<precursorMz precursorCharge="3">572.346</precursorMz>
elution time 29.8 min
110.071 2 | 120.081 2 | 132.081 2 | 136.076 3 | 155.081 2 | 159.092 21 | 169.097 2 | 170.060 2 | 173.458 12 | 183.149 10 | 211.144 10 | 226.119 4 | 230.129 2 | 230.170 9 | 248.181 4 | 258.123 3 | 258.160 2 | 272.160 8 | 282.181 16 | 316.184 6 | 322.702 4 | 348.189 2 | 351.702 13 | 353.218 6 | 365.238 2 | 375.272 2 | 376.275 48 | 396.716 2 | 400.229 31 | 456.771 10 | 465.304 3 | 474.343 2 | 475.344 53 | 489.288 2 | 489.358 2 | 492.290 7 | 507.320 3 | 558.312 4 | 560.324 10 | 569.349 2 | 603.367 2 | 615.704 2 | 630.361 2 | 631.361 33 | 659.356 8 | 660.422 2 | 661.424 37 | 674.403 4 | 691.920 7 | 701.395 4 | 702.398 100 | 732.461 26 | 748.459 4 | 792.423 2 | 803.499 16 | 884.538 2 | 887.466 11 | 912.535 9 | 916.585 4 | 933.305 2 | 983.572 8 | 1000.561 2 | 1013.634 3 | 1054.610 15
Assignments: 376.28: y1 +K[TMT6plex] | 475.34: y2 +V | 661.42: y3 +W | 732.46: y4 +A | 803.50: y5 +A | 916.59: y6 +L | 1013.63: y7 +P | 507.32: y7++ | 489.29: b3 +[TMT6plex]-AST | 560.32: b4 +A | 631.36: b5 +A | 702.40: b6 +A | 912.54: b8 +PL | 983.57: b9 +A | 1054.61: b10 +A | 322.70: y3-NH3++ | 603.37: a5 | 674.40: a6 | 884.54: a8 | 169.10: int AP | 183.15: int PL-CO | 211.14: int PL | 230.13: int AW-CO | 258.12: int AW | 282.18: int APL | 353.22: int AAPL | 159.09: Imm-W | 230.17: whole tag
Potential peptides:
1) [TMT6plex]-ASTAAAPLAAWVK[TMT6plex], probability 99%
Mods: a TMT 6/10/11-plex tag on the N-terminus and a TMT 6/10/11-plex tag on K13
Calculated mass: 1714.0183 Da
Matched intensity: 72%
Backbone bonds with an ion: 10 of 12
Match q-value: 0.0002
Source protein: Cytoplasmic dynein 2 heavy chain 1 (DYNC2H1, Q8NCM8)
Residues: 3082-3094
Observed mass: 1714.016 Da
Stretches of unproven order: A1-T3

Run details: The sample material stems from Homo sapiens. Sample details: material: sperm from semen; clinical group: normal. The protease used was trypsin. Spectra from Orbitrap Fusion, fragmentation method HCD.